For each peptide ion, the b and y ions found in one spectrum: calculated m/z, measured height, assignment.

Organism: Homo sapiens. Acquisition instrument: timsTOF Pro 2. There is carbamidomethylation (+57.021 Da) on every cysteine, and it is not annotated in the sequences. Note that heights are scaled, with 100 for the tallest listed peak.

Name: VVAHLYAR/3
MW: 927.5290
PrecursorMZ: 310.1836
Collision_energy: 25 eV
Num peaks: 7
246.156 53 y2
330.185 49 y5++
409.219 62 y3
415.238 45 y7++
522.303 100 y4
659.362 62 y5
730.399 17 y6

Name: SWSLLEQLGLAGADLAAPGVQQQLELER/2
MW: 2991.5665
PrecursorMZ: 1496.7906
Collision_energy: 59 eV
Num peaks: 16
304.162 90 y2
417.246 100 y3
546.288 79 y4
587.319 85 b5
787.431 62 y6
915.489 54 y7
957.504 51 b8
1014.525 31 b9
1043.548 46 y8
1127.609 70 b10
1198.647 39 b11
1199.638 36 y10
1255.668 10 b12
1296.691 53 y11
1367.728 78 y12
1625.853 10 b16

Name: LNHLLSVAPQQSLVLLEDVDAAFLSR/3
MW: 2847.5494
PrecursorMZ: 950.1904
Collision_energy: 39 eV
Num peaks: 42
375.235 64 y3
478.277 40 b4
522.303 41 y4
591.361 62 b5
593.341 69 y5
601.338 40 b11++
618.317 44 y11++
644.854 44 b12++
664.378 40 y6
674.859 51 y12++
678.393 27 b6
701.396 56 b13++
724.393 35 y13++
750.930 66 b14++
777.462 49 b7
779.405 47 y7
780.935 47 y14++
807.472 68 b15++
848.499 53 b8
864.014 35 b16++
878.473 31 y8
928.536 52 b17++
945.552 19 b9
952.510 66 y17++
986.049 59 b18++
993.500 66 y9
1001.036 47 y18++
1035.583 41 b19++
1036.555 58 y19++
1073.610 25 b10
1093.097 30 b20++
1122.543 54 y10
1128.615 100 b21++
1129.605 35 y21++
1164.134 43 b22++
1235.627 69 y11
1237.668 62 b23++
1294.210 73 b24++
1348.711 28 y12
1401.785 33 b13
1447.779 37 y13
1500.853 47 b14

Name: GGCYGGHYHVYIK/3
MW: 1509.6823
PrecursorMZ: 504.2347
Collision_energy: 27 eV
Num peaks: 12
275.081 60 b3
423.260 24 y3
438.144 35 b4
508.769 67 y8++
522.329 34 y4
537.280 35 y9++
618.812 100 y10++
659.388 27 y5
698.827 44 y11++
822.451 25 y6
989.368 21 b9
1073.553 23 y9

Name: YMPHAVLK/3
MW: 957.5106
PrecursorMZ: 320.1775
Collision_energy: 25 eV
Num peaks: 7
130.602 6 y2++
260.197 63 y2
359.265 65 y3
430.302 56 y4
529.223 52 b4
567.361 100 y5
664.414 61 y6

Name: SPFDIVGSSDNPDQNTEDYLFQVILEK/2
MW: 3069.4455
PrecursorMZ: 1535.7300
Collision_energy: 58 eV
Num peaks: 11
389.239 55 y3
502.324 33 y4
560.271 65 b5
601.392 100 y5
659.340 33 b6
716.361 86 b7
729.451 51 y6
1005.452 53 b10
1119.495 75 b11
1396.736 51 y11
1611.826 47 y13

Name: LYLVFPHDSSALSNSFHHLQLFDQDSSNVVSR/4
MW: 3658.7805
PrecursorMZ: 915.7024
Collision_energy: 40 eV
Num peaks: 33
262.151 49 y2
277.155 51 b2
361.219 49 y3
390.239 82 b3
460.288 27 y4
489.307 100 b4
496.244 65 y9++
574.331 13 y5
615.811 64 b11++
627.291 92 y11++
636.376 62 b5
661.363 60 y6
683.833 60 y12++
715.869 49 b13++
747.863 42 y13++
748.395 38 y7
804.405 61 y14++
863.422 50 y8
941.464 14 y16++
985.514 21 b8
991.480 48 y9
1027.000 78 b18++
1058.514 77 y18++
1106.507 56 y10
1115.535 45 y19++
1159.051 43 y20++
1159.578 36 b10
1204.113 48 b21++
1230.615 40 b11
1253.576 28 y11
1294.628 62 y23++
1335.161 41 b23++
1512.713 41 y27++

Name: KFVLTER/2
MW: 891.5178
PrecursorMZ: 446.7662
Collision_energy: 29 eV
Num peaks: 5
375.239 27 b3
405.209 68 y3
518.293 100 y4
617.362 88 y5
764.430 55 y6

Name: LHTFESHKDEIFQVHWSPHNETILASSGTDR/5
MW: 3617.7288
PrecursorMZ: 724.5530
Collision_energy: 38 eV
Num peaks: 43
251.150 18 b2
290.146 6 y2
352.198 14 b3
391.194 5 y3
426.704 7 b7++
448.215 11 y4
490.751 5 b8++
499.266 5 b4
535.247 16 y5
548.265 7 b9++
612.786 13 b10++
622.279 43 y6
628.309 3 b5
669.328 15 b11++
693.316 100 y7
700.842 10 y13++
715.341 7 b6
742.862 6 b12++
749.368 10 y14++
792.884 6 y15++
806.400 69 y8
806.891 6 b13++
852.400 5 b7
856.426 19 b14++
885.924 4 y16++
919.484 23 y9
924.955 7 b15++
954.453 3 y17++
1003.988 3 y18++
1017.995 9 b16++
1020.532 12 y10
1061.511 4 b17++
1068.017 5 y19++
1095.522 2 b9
1110.037 5 b18++
1149.575 5 y11
1178.567 7 b19++
1224.564 3 b10
1262.614 3 y22++
1263.618 5 y12
1320.128 6 y23++
1337.648 6 b11
1584.761 3 y15

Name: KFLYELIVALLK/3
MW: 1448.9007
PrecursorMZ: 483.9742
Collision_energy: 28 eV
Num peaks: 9
373.281 65 y3
444.318 76 y4
543.386 71 y5
552.318 91 b4
656.471 82 y6
681.361 80 b5
769.555 19 y7
794.445 100 b6
907.529 29 b7

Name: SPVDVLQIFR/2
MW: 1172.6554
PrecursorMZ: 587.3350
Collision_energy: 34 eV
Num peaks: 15
284.160 20 b3
322.187 35 y2
399.187 31 b4
435.271 17 y3
498.256 55 b5
563.330 55 y4
611.340 20 b6
676.414 57 y5
739.398 22 b7
775.482 100 y6
852.483 19 b8
890.509 97 y7
989.578 74 y8
999.551 9 b9
1086.631 13 y9

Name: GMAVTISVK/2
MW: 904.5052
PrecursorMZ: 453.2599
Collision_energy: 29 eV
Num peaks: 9
246.181 51 y2
260.106 34 b3
333.213 78 y3
359.175 37 b4
446.297 44 y4
547.345 100 y5
573.307 17 b6
646.413 78 y6
717.451 91 y7